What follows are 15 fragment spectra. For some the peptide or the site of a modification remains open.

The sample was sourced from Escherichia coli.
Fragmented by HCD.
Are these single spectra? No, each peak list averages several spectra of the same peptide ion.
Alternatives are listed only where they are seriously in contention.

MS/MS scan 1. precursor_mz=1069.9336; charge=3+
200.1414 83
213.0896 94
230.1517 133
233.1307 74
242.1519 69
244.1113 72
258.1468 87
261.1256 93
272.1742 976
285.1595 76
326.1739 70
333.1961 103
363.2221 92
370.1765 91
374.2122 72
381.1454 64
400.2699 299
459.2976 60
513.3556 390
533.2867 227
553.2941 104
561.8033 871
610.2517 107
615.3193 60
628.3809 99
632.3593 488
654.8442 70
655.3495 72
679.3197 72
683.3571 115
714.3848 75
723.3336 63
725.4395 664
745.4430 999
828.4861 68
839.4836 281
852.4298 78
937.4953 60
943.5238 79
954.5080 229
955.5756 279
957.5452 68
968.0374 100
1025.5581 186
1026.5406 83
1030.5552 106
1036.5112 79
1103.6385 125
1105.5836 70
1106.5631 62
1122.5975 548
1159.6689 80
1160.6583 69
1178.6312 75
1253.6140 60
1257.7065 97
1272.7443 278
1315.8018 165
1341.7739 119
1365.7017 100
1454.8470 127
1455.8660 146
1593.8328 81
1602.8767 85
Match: LLKLPQHVLPLFGLC(cam)LGWPADNPDLKPR
Estimated probability: 0.90
Could also be: none
Chemical formula: C151H239N39O36S; Theoretical neutral mass: 3206.7791 Da; Protein's organism: Escherichia coli
Ions assigned: internal PD at 213.0896, internal GW at 244.1113, y(2) at 272.1742, internal PDL at 326.1739, y(6)++ at 363.2221, y(3) at 400.2699, y(4) at 513.3556, y(10)-NH3++ at 553.2941, y(10)++ at 561.8033, internal PADNPD at 610.2517, y(5) at 628.3809, y(11)++ at 654.8442, y(11)++ 13C at 655.3495, y(12)++ at 683.3571, y(6) at 725.4395, y(7) at 839.4836, y(8) at 954.5080, y(18)-NH3++ at 1026.5406, y(10)-NH3 at 1105.5836, y(10) at 1122.5975, y(12) at 1365.7017

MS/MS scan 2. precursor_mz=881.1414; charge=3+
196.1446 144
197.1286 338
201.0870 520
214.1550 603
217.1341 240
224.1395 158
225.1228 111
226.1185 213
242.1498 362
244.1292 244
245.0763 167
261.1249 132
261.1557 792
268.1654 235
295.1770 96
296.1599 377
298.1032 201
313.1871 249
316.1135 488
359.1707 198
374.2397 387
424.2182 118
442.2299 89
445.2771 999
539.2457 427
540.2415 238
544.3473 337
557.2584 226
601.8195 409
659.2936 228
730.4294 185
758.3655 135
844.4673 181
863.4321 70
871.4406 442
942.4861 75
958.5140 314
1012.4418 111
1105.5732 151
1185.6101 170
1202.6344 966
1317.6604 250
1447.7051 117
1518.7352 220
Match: ERISLGVKQLAEDPFNNWVALNK
Estimated probability: 0.90
Could also be: none
Chemical formula: C119H189N33O35; Theoretical neutral mass: 2640.4024 Da; Protein's organism: Escherichia coli
Ions assigned: internal AE at 201.0870, internal QL-CO at 214.1550, internal QL at 242.1498, y(2)-NH3 at 244.1292, internal ED at 245.0763, y(2) at 261.1557, internal AED-H2O at 298.1032, internal QLA at 313.1871, internal AED at 316.1135, internal PFN at 359.1707, y(3) at 374.2397, internal QLAE at 442.2299, y(4) at 445.2771, y(5) at 544.3473, y(10)++ at 601.8195, internal PFNNW at 659.2936, y(6) at 730.4294, internal PFNNWV at 758.3655, y(7) at 844.4673, y(8) at 958.5140, y(9) at 1105.5732, y(10)-NH3 at 1185.6101, y(10) at 1202.6344, y(11) at 1317.6604

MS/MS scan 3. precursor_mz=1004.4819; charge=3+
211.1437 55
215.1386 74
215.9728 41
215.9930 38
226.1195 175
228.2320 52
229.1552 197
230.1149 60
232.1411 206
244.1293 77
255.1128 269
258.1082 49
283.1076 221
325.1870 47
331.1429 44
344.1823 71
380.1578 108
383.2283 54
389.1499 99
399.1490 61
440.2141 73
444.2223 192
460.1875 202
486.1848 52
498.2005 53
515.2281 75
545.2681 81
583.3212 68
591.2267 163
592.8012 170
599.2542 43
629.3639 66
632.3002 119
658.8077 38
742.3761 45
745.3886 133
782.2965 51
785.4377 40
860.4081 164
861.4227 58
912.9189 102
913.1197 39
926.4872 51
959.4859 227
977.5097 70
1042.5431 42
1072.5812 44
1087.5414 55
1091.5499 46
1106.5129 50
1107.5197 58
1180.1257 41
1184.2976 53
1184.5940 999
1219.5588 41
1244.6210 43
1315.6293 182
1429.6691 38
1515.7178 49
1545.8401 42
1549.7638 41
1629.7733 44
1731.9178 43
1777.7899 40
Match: MEQAMPLSAFLFNSLM(ox)PQVDLSTPDGR
Estimated probability: 0.75
Could also be: MEQAM(ox)PLSAFLFNSLMPQVDLSTPDGR (0.15); MEQAMP(ox)LSAFLFNSLMPQVDLSTPDGR (0.05)
Localization is not certain.
Protein's organism: Escherichia coli
Ions assigned (first sequence): internal PL at 211.1437, internal PQ at 226.1195, internal EQ-CO at 230.1149, y(2) at 232.1411, internal EQ at 258.1082, internal PQV at 325.1870, internal QAM at 331.1429, b(3) at 389.1499, internal PQVD at 440.2141, y(4) at 444.2223, b(4) at 460.1875, y(5) at 545.2681, b(5) at 591.2267, y(11)++ at 592.8012, internal PLSAFL at 629.3639, y(6) at 632.3002, y(7) at 745.3886, y(8) at 860.4081, y(8) 13C at 861.4227, y(9) at 959.4859, y(10) at 1087.5414, b(10) at 1106.5129, b(10) 13C at 1107.5197, y(11) at 1184.5940

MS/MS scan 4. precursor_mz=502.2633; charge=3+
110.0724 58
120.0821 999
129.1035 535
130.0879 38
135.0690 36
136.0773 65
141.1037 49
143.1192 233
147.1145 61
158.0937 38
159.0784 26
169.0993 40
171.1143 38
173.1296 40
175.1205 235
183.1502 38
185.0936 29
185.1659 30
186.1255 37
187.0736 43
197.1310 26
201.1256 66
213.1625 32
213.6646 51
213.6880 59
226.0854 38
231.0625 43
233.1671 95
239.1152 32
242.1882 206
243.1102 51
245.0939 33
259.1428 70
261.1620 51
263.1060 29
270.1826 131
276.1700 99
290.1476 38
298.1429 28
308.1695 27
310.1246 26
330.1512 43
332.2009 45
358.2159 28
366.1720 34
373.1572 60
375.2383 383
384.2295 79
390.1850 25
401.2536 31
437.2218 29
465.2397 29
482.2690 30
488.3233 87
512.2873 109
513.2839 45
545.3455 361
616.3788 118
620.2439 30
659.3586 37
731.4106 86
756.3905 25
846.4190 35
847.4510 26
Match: (cam)-VLNQFDDAGIVTR
Estimated probability: 0.99
Could also be: none
Chemical formula: C65H105N19O22; Theoretical neutral mass: 1503.7682 Da; Protein's organism: Escherichia coli
Ions assigned: imm F at 120.0821, a(1) at 129.1035, internal GI-CO at 143.1192, y(1)-NH3 at 158.0937, internal DA-CO at 159.0784, internal GI at 171.1143, internal VT-CO at 173.1296, y(1) at 175.1205, internal IV-CO at 185.1659, internal DA at 187.0736, internal VT at 201.1256, internal IV at 213.1625, internal DD at 231.0625, a(2) at 242.1882, internal NQ at 243.1102, y(2)-NH3 at 259.1428, internal FD at 263.1060, b(2) at 270.1826, y(2) at 276.1700, y(3)-NH3 at 358.2159, y(3) at 375.2383, b(3) at 384.2295, internal NQF at 390.1850, y(4) at 488.3233, b(4) at 512.2873, b(4) 13C at 513.2839, y(5) at 545.3455, y(6) at 616.3788, b(5) at 659.3586, y(7) at 731.4106

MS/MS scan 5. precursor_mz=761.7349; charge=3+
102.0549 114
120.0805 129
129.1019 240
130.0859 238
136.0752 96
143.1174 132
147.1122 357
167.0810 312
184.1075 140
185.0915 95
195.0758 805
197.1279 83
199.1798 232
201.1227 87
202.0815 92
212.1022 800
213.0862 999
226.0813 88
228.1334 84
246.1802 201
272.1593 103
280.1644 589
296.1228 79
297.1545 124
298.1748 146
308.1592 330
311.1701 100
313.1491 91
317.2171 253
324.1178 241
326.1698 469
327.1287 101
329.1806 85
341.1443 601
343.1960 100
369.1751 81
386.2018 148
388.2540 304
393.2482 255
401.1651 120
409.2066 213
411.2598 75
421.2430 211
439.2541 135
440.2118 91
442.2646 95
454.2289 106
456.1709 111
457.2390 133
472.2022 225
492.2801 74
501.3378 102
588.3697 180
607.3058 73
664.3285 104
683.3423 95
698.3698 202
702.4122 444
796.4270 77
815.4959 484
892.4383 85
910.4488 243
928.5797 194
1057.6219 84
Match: EM(cam)LIADGIDPNELLNSLAAVK
Estimated probability: 0.40
Could also be: (cam)-EMLIADGIDPNELLNSLAAVK (0.40); E(cam)MLIADGIDPNELLNSLAAVK (0.05)
Localization is not certain.
Protein's organism: Escherichia coli
Ions assigned (first sequence): a(1) at 102.0549, y(1)-H2O at 129.1019, y(1)-NH3 at 130.0859, y(1) at 147.1122, y(2) at 246.1802, internal SLA at 272.1593, y(3) at 317.2171, internal IDP at 326.1698, internal DPN at 327.1287, internal PNE at 341.1443, y(7)-NH3++ at 343.1960, internal NSLA at 386.2018, y(4) at 388.2540, internal DGID at 401.1651, internal IDPN at 440.2118, internal PNEL at 454.2289, internal DPNE at 456.1709, y(5) at 501.3378, y(6) at 588.3697, y(7) at 702.4122, y(8) at 815.4959, y(9) at 928.5797, y(10) at 1057.6219

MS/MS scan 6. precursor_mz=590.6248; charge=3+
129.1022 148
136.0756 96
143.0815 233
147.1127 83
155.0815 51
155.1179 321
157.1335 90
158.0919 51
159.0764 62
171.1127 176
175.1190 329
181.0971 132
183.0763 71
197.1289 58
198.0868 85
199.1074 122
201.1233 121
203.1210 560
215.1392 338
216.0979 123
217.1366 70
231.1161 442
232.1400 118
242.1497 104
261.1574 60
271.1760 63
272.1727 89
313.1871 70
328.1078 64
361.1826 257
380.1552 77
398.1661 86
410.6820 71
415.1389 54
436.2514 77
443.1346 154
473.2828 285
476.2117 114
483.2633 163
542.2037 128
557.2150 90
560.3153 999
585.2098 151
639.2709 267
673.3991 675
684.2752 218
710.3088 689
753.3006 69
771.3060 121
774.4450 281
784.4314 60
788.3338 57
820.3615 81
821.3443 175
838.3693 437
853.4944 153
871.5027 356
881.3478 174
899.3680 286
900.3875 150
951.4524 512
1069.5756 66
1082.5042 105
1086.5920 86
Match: AADSCHVSQPTLSGQIR
Estimated probability: 0.99
Could also be: none
Chemical formula: C72H120N24O26S; Theoretical neutral mass: 1768.8526 Da; Protein's organism: Escherichia coli
Ions assigned: b(2) at 143.0815, y(1)-NH3 at 158.0919, y(1) at 175.1190, y(2)-NH3 at 271.1760, internal SCH at 328.1078, y(8)++ at 436.2514, internal DSCH at 443.1346, y(4) at 473.2828, a(6) at 557.2150, y(5) at 560.3153, b(6) at 585.2098, y(6) at 673.3991, b(7) at 684.2752, b(8)-H2O at 753.3006, b(8) at 771.3060, y(7) at 774.4450, y(8)-H2O at 853.4944, y(8) at 871.5027, b(9)-H2O at 881.3478, b(9) at 899.3680, y(10)-NH3 at 1069.5756, y(10) at 1086.5920

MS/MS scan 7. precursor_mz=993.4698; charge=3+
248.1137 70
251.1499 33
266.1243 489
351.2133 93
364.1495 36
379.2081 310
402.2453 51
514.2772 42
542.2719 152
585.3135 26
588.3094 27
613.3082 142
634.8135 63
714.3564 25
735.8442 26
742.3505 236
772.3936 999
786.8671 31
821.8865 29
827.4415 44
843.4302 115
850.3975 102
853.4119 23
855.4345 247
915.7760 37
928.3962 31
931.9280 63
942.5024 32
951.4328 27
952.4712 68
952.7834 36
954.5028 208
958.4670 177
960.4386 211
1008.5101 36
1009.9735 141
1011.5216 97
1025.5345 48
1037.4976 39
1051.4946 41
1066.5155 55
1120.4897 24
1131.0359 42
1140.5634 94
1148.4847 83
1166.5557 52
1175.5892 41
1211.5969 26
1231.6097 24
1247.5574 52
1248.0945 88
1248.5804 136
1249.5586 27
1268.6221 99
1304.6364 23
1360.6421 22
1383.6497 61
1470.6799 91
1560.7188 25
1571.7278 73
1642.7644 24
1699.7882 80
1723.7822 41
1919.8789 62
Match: GAHIYAEIVGYGATSDGADM(cam)VAPSGEGAVR
Estimated probability: 0.85
Could also be: none
Chemical formula: C127H196N36O45S; Theoretical neutral mass: 2977.3876 Da; Protein's organism: Escherichia coli
Ions assigned: b(3)-H2O at 248.1137, internal HI at 251.1499, b(3) at 266.1243, a(4) at 351.2133, internal YAE at 364.1495, b(4) at 379.2081, y(4) at 402.2453, a(5) at 514.2772, b(5) at 542.2719, a(6) at 585.3135, y(6) at 588.3094, b(6) at 613.3082, a(7) at 714.3564, b(7) at 742.3505, y(8) at 772.3936, a(8) at 827.4415, y(9) at 843.4302, b(8) at 855.4345, y(10) at 942.5024, b(9) at 954.5028, b(10) at 1011.5216, b(12) at 1231.6097

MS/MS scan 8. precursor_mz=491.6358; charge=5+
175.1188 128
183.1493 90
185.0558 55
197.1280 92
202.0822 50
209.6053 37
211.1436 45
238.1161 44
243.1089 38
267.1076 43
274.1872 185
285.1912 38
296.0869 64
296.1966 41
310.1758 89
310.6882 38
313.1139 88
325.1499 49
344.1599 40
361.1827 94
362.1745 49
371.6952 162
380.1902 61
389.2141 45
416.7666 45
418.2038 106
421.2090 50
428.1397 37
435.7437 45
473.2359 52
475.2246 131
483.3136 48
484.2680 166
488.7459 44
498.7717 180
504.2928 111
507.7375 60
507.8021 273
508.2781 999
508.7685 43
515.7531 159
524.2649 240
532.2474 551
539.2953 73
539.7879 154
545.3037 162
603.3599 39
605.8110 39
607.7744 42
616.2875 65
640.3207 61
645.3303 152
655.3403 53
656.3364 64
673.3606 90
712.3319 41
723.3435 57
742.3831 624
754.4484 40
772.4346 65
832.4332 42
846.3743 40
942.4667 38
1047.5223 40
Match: ALM(ox)VHVGGDNM(ox)SDQPKPLGGGGER
Estimated probability: 0.85
Could also be: none
Chemical formula: C100H164N32O36S2; Theoretical neutral mass: 2453.1427 Da; Protein's organism: Escherichia coli
Ions assigned: y(1) at 175.1188, y(4)++ at 209.6053, y(5)++ at 238.1161, y(3)-NH3 at 344.1599, y(3) at 361.1827, y(8)++ at 371.6952, y(4) at 418.2038, y(9)++ at 435.7437, y(5) at 475.2246, y(10)++ at 484.2680, b(5)-CH4SO at 504.2928, y(6) at 532.2474, y(11)-H2O++ at 539.2953, y(11)-NH3++ at 539.7879, b(6)-CH4SO at 603.3599, y(12)++ at 605.8110, y(13)-H2O++ at 640.3207, y(7) at 645.3303, y(8) at 742.3831, b(9)-CH4SO at 832.4332

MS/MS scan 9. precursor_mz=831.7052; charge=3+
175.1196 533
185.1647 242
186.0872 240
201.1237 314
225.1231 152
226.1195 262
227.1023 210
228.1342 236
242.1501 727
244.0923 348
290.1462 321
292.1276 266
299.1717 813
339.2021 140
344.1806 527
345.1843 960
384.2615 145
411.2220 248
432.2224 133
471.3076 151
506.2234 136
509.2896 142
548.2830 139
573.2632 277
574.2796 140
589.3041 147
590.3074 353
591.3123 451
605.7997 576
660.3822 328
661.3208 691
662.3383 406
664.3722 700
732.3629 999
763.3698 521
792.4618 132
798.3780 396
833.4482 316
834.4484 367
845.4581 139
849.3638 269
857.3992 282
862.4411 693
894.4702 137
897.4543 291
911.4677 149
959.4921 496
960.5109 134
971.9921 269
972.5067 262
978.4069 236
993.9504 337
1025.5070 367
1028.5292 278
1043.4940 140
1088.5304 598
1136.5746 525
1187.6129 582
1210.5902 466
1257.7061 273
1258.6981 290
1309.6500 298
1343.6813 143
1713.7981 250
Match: TERGEPQINFDDIELDDTDDR
Estimated probability: 0.90
Could also be: none
Chemical formula: C102H157N29O44; Theoretical neutral mass: 2492.0939 Da; Protein's organism: Escherichia coli
Ions assigned: y(1) at 175.1196, y(2) at 290.1462, y(4) at 506.2234, b(5) at 573.2632, b(7) at 798.3780, y(7) at 849.3638, b(8) at 911.4677, y(8) at 978.4069, b(9) at 1025.5070

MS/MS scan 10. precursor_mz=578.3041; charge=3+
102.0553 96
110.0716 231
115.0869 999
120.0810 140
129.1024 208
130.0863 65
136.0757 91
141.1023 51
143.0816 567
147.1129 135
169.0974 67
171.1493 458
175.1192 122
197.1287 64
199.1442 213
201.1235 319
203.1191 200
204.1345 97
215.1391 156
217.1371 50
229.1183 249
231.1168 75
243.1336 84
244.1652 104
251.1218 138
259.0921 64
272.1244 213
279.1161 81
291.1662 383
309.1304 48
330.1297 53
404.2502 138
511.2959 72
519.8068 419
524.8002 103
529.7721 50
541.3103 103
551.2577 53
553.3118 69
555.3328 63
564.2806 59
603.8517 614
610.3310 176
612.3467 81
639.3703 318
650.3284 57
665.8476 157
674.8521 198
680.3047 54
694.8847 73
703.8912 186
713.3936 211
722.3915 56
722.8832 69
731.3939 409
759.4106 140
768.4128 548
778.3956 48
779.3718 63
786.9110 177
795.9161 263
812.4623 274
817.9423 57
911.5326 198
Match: (carb)-VELENGHVVTAHISGK
Estimated probability: 0.99
Could also be: none
Chemical formula: C74H121N23O25; Theoretical neutral mass: 1731.8904 Da; Protein's organism: Escherichia coli
Ions assigned: imm E at 102.0553, imm H at 110.0716, a(1) at 115.0869, y(1)-H2O at 129.1024, y(1)-NH3 at 130.0863, b(1) at 143.0816, y(1) at 147.1129, internal VV-CO at 171.1493, internal VV at 199.1442, internal VT at 201.1235, y(2) at 204.1345, internal EL-CO at 215.1391, internal EL at 243.1336, b(2) at 272.1244, y(3) at 291.1662, internal NGH at 309.1304, y(4) at 404.2502, y(10)++ at 524.8002, y(5) at 541.3103, y(11)++ at 553.3118, y(12)++ at 610.3310, y(6) at 612.3467, y(13)-H2O++ at 665.8476, y(13)++ at 674.8521, y(7) at 713.3936, y(14)-H2O++ at 722.3915, y(14)-NH3++ at 722.8832, y(14)++ at 731.3939, y(15)-H2O++ at 786.9110, y(15)++ at 795.9161, y(8) at 812.4623, y(9) at 911.5326

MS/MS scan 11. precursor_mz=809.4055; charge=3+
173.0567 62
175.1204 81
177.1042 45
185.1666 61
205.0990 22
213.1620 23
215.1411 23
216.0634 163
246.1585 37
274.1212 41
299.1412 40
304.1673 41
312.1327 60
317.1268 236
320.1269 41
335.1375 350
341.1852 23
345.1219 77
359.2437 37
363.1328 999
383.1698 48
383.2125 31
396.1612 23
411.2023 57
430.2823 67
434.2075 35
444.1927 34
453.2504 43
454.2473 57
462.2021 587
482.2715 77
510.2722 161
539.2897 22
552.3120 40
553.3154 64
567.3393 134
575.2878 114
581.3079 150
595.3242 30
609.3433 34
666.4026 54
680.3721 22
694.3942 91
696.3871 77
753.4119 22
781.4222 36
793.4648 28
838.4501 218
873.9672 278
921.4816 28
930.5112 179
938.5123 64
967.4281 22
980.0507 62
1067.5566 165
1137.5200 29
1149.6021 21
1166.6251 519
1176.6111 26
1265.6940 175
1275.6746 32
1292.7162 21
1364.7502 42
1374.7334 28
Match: (succ)-DGFVIAGGGGMVVVEELEHALAR
Estimated probability: 0.98
Could also be: none
Chemical formula: C106H168N28O35S; Theoretical neutral mass: 2425.1948 Da; Protein's organism: Escherichia coli
Ions assigned: y(1) at 175.1204, y(2) at 246.1585, internal GFV at 304.1673, y(3) at 359.2437, y(4) at 430.2823, y(5) at 567.3393, y(6) at 696.3871, y(8)-NH3 at 921.4816, y(8) at 938.5123, y(9) at 1067.5566, y(10)-NH3 at 1149.6021, y(10) at 1166.6251, y(11) at 1265.6940, y(12) at 1364.7502

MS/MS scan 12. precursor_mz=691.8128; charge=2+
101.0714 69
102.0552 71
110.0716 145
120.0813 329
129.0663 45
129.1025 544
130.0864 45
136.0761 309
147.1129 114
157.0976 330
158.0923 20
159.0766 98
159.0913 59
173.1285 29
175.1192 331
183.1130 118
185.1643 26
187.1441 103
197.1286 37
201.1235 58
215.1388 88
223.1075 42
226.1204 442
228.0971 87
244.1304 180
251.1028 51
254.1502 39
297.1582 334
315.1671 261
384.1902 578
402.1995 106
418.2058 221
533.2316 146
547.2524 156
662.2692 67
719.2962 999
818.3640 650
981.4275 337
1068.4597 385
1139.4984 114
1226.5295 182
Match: (carb)-LSASYVGEDNER
Estimated probability: 0.99
Could also be: none
Chemical formula: C56H87N17O24; Theoretical neutral mass: 1381.6110 Da; Protein's organism: Escherichia coli
Ions assigned: imm E at 102.0552, a(1) at 129.1025, imm Y at 136.0761, b(1) at 157.0976, y(1)-NH3 at 158.0923, internal SA at 159.0766, y(1) at 175.1192, internal SY-CO at 223.1075, b(2)-H2O at 226.1204, b(2) at 244.1304, internal SY at 251.1028, b(3)-H2O at 297.1582, b(3) at 315.1671, b(4)-H2O at 384.1902, b(4) at 402.1995, y(3) at 418.2058, y(4) at 533.2316, b(5)-H2O at 547.2524, y(5) at 662.2692, y(6) at 719.2962, y(7) at 818.3640, y(8) at 981.4275, y(9) at 1068.4597, y(10) at 1139.4984, y(11) at 1226.5295

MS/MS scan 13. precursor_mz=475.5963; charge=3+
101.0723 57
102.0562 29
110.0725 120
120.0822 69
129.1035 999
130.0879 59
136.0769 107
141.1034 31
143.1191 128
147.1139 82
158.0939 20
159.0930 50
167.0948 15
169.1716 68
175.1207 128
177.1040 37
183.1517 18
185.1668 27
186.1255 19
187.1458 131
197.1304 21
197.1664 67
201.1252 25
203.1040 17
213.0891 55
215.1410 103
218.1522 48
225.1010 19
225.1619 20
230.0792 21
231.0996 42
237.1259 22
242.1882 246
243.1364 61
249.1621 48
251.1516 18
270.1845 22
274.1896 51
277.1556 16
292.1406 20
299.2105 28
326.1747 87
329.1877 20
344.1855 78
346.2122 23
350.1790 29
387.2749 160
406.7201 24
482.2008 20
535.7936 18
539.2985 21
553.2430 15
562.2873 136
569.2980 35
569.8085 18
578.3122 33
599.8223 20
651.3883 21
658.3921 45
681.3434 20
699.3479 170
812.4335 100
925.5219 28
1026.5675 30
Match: (cam)-VLETILHSEQAK
Estimated probability: 0.99
Could also be: none
Chemical formula: C62H105N17O21; Theoretical neutral mass: 1423.7671 Da; Protein's organism: Escherichia coli
Ions assigned: imm Q at 101.0723, imm E at 102.0562, imm H at 110.0725, a(1) at 129.1035, y(1)-NH3 at 130.0879, y(1) at 147.1139, internal TI-CO at 187.1458, internal TI-H2O at 197.1304, y(2)-NH3 at 201.1252, internal ET-CO at 203.1040, internal ET-H2O at 213.0891, internal TI at 215.1410, y(2) at 218.1522, internal HS at 225.1010, internal ET at 231.0996, a(2) at 242.1882, internal LE at 243.1364, internal LH at 251.1516, b(2) at 270.1845, internal LET-H2O at 326.1747, y(3)-NH3 at 329.1877, internal LET at 344.1855, y(3) at 346.2122, y(6)++ at 350.1790, y(7)++ at 406.7201, internal HSEQ at 482.2008, y(5) at 562.2873, y(10)-H2O++ at 569.2980, y(10)-H2O++ 13C at 569.8085, y(10)++ at 578.3122, y(6)-H2O at 681.3434, y(6) at 699.3479, y(7) at 812.4335, y(8) at 925.5219, y(9) at 1026.5675

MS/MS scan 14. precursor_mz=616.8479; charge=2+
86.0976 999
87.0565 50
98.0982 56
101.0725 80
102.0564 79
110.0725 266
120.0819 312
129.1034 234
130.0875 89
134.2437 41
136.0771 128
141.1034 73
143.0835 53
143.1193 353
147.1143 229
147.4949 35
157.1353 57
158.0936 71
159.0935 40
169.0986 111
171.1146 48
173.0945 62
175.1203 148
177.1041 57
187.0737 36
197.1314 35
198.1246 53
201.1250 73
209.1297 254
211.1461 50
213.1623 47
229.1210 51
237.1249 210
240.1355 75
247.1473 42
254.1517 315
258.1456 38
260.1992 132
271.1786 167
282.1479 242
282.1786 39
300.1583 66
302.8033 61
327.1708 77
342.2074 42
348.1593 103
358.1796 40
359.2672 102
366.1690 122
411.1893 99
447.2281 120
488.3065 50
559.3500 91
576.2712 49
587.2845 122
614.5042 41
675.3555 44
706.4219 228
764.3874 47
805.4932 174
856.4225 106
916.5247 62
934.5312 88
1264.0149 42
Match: (cam)-QLEVFAEVLK
Estimated probability: 0.99
Could also be: none
Chemical formula: C57H93N13O17; Theoretical neutral mass: 1231.6812 Da; Protein's organism: Escherichia coli
Ions assigned: imm L/I at 86.0976, imm Q at 101.0725, imm E at 102.0564, imm F at 120.0819, y(1)-H2O at 129.1034, y(1)-NH3 at 130.0875, y(1) at 147.1143, a(1) at 158.0936, internal EV-CO at 201.1250, internal VL at 213.1623, internal EV at 229.1210, internal VF at 247.1473, y(2) at 260.1992, a(2) at 271.1786, b(2)-NH3 at 282.1479, internal AEV at 300.1583, internal LEV at 342.2074, internal FAE at 348.1593, y(3) at 359.2672, b(3)-NH3 at 411.1893, internal EVFA at 447.2281, y(4) at 488.3065, y(5) at 559.3500, y(6) at 706.4219, y(7) at 805.4932, b(7)-H2O at 856.4225, y(8)-H2O at 916.5247, y(8) at 934.5312

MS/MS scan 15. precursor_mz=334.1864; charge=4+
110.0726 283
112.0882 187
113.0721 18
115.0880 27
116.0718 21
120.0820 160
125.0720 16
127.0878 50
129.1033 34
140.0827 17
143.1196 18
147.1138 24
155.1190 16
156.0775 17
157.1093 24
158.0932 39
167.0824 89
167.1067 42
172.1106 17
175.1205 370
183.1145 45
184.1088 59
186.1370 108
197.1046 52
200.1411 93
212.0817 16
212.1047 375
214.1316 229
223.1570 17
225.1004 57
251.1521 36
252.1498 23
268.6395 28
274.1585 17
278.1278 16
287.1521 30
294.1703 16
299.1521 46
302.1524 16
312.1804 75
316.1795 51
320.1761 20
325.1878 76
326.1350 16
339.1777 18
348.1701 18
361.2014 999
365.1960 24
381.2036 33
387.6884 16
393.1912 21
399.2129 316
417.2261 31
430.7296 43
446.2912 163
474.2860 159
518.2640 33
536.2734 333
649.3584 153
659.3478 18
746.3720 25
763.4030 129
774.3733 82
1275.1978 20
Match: (cam)-RFLPNLHSHR
Estimated probability: 0.99
Could also be: none
Chemical formula: C59H92N22O14; Theoretical neutral mass: 1332.7163 Da; Protein's organism: Escherichia coli
Ions assigned: imm H at 110.0726, imm R-NH3 at 112.0882, imm F at 120.0820, y(1)-H2O at 157.1093, y(1)-NH3 at 158.0932, y(1) at 175.1205, internal PN-CO at 184.1088, a(1) at 186.1370, internal HS-CO at 197.1046, internal PN at 212.1047, b(1) at 214.1316, internal LH-CO at 223.1570, internal HS at 225.1004, internal LH at 251.1521, y(4)++ at 268.6395, y(2)-H2O at 294.1703, y(2) at 312.1804, y(5)-H2O++ at 316.1795, internal LPN at 325.1878, b(2) at 361.2014, internal NLH at 365.1960, y(3)-H2O at 381.2036, y(3) at 399.2129, y(7)++ at 430.7296, a(3) at 446.2912, b(3) at 474.2860, y(4)-H2O at 518.2640, y(4) at 536.2734, y(5) at 649.3584, y(6)-NH3 at 746.3720, y(6) at 763.4030